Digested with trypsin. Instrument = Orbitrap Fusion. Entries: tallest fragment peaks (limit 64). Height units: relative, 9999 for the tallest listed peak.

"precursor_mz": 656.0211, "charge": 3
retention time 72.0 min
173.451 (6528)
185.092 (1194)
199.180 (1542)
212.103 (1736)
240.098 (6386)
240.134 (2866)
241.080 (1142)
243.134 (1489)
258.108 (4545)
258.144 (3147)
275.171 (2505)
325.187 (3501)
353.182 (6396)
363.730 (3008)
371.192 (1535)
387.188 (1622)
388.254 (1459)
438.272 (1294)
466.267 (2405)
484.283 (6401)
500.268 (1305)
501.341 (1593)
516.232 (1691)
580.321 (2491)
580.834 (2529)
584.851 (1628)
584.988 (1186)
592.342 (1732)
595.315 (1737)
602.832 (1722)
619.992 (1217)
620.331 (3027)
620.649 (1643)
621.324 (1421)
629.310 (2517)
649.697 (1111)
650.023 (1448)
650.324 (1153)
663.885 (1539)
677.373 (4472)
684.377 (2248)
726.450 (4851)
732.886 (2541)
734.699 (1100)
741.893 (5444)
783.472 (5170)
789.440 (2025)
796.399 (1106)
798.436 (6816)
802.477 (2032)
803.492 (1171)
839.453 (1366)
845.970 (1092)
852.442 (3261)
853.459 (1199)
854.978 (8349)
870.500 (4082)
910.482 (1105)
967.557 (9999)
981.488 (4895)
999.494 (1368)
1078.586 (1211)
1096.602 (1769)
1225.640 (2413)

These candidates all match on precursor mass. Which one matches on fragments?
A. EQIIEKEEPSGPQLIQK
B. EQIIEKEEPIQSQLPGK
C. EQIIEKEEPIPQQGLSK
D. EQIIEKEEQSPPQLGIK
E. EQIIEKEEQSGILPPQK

Candidate A.

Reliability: 99%
Fragment annotation: 275.171: y2, 388.254: y3, 501.341: y4, 726.450: y6, 363.730: y6²⁺, 783.472: y7, 870.500: y8, 967.557: y9, 1096.602: y10, 1225.640: y11, 677.373: y12²⁺, 741.893: y13²⁺, 798.436: y14²⁺, 854.978: y15²⁺, 258.108: b2, 371.192: b3, 484.283: b4, 999.494: b8, 910.482: b16²⁺, 258.144: y2-NH3, 1078.586: y10-H2O, 732.886: y13-H2O²⁺, 845.970: y15-H2O²⁺, 240.098: b2-H2O, 241.080: b2-NH3, 353.182: b3-H2O, 466.267: b4-H2O, 595.315: b5-H2O, 852.442: b7-H2O, 981.488: b8-H2O, 650.023: parent-H2O³⁺, 185.092: int(PS), 243.134: int(IE), 387.188: int(EKE), 500.268: int(IEKE), 516.232: int(EKEE)